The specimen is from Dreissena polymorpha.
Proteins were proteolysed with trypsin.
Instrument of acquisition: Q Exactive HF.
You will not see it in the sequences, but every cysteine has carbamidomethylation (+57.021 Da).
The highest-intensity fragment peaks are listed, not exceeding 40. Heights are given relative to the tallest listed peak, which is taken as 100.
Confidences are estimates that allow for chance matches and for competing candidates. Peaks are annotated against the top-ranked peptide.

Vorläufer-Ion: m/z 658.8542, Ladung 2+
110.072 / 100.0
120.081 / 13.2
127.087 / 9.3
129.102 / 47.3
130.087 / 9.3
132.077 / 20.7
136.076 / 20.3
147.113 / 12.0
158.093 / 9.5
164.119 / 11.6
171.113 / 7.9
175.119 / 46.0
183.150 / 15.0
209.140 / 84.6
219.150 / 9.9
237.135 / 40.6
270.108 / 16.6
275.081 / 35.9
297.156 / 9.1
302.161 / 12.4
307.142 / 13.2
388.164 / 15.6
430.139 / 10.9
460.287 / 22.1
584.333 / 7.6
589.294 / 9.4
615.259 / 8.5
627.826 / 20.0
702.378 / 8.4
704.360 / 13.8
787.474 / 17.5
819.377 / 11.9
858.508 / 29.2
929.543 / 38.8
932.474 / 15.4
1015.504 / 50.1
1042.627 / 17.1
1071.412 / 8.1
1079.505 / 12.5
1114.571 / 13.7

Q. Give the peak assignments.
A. 175.119 is y1 +R, 787.474 is y6, 858.508 is y7 +A, 929.543 is y8 +A, 1042.627 is y9 +L, 275.081 is b2 +NC, 388.164 is b3 +L, 158.093 is y1-NH3

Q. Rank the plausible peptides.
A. NCLAAKEEILR, firm, 99%

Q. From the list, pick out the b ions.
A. b2 and b3.

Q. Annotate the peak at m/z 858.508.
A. m/z 858.508, ion y7, the last 7 residues (AKEEILR), charge 1+.